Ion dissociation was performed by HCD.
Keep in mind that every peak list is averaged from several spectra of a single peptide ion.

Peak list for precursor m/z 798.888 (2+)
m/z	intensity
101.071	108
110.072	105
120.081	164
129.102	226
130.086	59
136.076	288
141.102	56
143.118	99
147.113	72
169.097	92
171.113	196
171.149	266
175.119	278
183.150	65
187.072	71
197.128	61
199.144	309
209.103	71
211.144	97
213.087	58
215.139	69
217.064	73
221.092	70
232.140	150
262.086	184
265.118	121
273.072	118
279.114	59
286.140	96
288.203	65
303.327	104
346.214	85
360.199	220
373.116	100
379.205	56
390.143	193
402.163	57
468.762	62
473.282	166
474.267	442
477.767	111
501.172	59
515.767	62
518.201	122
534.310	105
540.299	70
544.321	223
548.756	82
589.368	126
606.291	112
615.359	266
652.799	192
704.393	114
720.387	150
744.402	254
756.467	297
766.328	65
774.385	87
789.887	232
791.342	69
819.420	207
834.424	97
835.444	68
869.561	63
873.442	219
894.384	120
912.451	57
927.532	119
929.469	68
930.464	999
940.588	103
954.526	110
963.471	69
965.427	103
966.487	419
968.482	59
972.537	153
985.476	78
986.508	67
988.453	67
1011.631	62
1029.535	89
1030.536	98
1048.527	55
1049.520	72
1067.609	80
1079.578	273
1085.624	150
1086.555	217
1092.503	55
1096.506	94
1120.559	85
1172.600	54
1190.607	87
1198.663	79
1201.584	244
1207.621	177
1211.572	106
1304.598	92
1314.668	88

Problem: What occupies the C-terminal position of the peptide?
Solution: Arginine (R)

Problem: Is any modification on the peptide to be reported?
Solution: Yes; oxidation on M1.

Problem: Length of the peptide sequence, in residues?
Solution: It has 13 residues.

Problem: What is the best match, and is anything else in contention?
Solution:
1. M(+15.99)NQQLFDDSTLIR (confident, 99%)

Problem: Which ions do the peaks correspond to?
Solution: 175.119 is y1; 288.203 is y2; 589.368 is y5; 704.393 is y6; 819.420 is y7; 966.487 is y8; 1079.578 is y9; 540.299 is y9²⁺; 1207.621 is y10; 262.086 is b2; 390.143 is b3; 518.201 is b4; 1190.607 is y10-NH3; 373.116 is b3-NH3; 501.172 is b4-NH3; 789.887 is prec-H2O²⁺; 101.071 is Imm-Q; 120.081 is Imm-F

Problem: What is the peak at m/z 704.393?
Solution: m/z 704.393 = y6; the last 6 residues (DSTLIR), charge 1+.